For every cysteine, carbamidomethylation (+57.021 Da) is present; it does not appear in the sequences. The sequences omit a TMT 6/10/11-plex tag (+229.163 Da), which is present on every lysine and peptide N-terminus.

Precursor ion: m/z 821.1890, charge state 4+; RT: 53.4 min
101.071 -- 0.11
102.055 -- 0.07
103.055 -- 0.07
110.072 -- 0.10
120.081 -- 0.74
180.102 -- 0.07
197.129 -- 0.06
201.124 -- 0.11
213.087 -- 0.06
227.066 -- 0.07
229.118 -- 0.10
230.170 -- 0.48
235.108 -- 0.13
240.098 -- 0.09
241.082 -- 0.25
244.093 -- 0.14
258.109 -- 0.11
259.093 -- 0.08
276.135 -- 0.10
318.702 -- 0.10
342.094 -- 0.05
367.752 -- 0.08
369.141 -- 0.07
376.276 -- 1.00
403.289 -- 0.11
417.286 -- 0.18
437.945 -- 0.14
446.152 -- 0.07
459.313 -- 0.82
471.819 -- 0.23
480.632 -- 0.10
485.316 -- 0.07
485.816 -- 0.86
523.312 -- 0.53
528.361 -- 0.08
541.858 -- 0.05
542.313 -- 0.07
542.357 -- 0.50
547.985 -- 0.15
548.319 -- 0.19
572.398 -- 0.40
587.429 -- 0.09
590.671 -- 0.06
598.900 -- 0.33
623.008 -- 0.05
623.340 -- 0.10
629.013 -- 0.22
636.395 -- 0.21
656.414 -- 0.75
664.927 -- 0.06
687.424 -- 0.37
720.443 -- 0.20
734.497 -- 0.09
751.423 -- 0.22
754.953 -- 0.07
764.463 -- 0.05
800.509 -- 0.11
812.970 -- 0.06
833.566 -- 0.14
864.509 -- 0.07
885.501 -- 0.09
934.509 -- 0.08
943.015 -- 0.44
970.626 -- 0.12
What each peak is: 101.071: immonium Q, 102.055: immonium E, 110.072: immonium H, 120.081: immonium F, 201.124: int. LD-CO, 229.118: int. LD, 230.170: cleaved tag, 240.098: int. QE-H2O, 241.082: int. EE-H2O, 244.093: int. DQ, 258.109: int. QE, 259.093: int. EE, 276.135: int. FQ, 318.702: y3++, 367.752: b2++, 376.276: y1, 417.286: b3++, 437.945: b7+++, 446.152: int. DQSD, 459.313: y2-CH4SO, 480.632: b8+++, 485.816: b4++, 523.312: y2, 542.357: b5++, 547.985: b10+++, 548.319: b10+++ 13C, 572.398: y3-CH4SO, 587.429: b1, 590.671: b11+++, 598.900: b6++, 629.013: b12+++, 636.395: y3, 656.414: b7++, 687.424: y4-CH4SO, 720.443: b8++, 734.497: b2, 751.423: y4, 754.953: b9-H2O++, 800.509: y5-CH4SO, 833.566: b3, 864.509: y5, 885.501: b11++, 934.509: b12-NH3++, 943.015: b12++, 970.626: b4
Match: KFVHLLDQSDQDFQEELDLM(+15.99)K [99%]
PTMs: oxidation on M20; Monoisotopic mass: 3280.7258 Da; Mass error: +0.3 ppm; Cleavages seen: 16 of 20; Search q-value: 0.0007; Protein: Ras GTPase-activating-like protein IQGAP1 (Iqgap1, Q9JKF1); Protein positions: 871-891; Neutral mass: 3280.727 Da; Residues the ladder does not order: S9-D10, F13-E16

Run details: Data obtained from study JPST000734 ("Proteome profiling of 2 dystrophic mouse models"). Species of origin: Mus musculus. Sample conditions: strain: C57BL/6 background; material: tibialis anterior muscle; health: mixed: healthy and Duchenne muscular dystrophy models; multiplexed genotypes: wild type, mdx, mdx52 (3 mice each); fraction: IEF fraction 39. Proteolytic enzyme: trypsin. Fragmentation was carried out by HCD, with Q Exactive as the instrument.